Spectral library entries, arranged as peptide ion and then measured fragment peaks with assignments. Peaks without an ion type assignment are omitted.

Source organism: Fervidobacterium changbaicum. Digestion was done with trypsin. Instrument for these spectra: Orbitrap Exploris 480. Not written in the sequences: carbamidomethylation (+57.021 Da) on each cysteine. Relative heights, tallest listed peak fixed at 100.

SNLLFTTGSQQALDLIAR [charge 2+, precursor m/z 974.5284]
* 120.081 -> 26 "imm. F"
* 175.119 -> 31 "y1"
* 202.082 -> 83 "b2"
* 246.155 -> 17 "y2"
* 315.166 -> 100 "b3"
* 472.323 -> 29 "y4"
* 1171.639 -> 63 "y11"
* 1272.692 -> 34 "y12"
* 1273.695 -> 38 "y12 iso1"
* 1373.729 -> 80 "y13"
* 1520.806 -> 70 "y14"
Match probability: 99%